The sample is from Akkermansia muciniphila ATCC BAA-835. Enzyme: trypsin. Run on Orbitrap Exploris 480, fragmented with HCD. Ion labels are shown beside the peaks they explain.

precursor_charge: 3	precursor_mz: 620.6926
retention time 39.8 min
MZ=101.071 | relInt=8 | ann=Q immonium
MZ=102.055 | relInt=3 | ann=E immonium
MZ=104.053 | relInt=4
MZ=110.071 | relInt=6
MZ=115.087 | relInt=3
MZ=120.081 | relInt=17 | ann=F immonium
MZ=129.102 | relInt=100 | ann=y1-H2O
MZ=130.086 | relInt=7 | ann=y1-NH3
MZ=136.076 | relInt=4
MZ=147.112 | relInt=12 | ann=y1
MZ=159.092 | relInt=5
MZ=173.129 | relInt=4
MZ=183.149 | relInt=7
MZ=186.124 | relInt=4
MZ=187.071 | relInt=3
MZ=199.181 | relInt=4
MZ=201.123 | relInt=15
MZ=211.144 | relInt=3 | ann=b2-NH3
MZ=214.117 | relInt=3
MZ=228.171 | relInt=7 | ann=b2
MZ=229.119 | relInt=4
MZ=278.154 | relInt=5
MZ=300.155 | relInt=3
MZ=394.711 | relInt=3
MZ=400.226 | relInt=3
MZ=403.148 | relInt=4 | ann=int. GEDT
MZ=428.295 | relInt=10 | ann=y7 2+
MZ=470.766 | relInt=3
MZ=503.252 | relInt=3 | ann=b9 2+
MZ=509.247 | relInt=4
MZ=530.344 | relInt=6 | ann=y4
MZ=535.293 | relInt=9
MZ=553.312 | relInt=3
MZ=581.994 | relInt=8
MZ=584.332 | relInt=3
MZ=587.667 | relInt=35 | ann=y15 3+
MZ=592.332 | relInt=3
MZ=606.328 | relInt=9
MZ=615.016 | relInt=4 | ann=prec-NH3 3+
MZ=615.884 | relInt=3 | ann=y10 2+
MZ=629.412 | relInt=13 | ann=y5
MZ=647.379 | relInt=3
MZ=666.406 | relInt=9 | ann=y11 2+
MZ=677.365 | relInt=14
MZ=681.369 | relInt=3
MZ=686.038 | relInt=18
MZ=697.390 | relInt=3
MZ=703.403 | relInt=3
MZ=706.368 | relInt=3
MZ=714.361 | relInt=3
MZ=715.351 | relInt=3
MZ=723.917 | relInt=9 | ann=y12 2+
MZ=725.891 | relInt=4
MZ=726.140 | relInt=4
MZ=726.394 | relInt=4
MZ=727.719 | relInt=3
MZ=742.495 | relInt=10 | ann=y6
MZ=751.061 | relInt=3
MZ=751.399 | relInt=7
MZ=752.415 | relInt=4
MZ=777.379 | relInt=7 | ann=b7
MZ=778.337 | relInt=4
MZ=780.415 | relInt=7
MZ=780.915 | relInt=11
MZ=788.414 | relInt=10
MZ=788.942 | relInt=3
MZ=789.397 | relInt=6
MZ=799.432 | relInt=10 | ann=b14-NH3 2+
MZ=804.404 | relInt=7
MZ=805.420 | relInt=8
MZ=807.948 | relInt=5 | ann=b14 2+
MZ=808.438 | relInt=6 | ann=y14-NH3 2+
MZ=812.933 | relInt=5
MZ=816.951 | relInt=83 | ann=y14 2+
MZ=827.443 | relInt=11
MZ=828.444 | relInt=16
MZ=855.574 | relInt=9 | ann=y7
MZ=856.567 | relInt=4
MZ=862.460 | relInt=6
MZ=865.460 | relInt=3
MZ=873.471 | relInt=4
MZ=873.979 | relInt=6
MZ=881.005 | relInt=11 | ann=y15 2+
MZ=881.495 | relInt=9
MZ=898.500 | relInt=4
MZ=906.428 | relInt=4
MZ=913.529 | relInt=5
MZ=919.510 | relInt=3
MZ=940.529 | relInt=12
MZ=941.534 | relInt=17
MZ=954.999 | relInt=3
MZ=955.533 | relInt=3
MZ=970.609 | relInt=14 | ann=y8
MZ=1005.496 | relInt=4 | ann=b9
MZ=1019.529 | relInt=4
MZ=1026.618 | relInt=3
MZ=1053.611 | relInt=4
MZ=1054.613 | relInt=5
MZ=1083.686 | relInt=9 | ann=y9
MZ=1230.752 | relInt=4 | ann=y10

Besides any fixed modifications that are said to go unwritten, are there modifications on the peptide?
None.

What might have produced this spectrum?
  VKGEDTFLDLIVRQVK - 99%
Probably co-isolated: IPLRESMLLQAAGSIMK, 3+, precursor 620.02. Ions: y2 278.154, y5 535.293, y6 606.328, y7 677.365, y8 805.420, b7 827.443, b8 940.529, b9 1053.611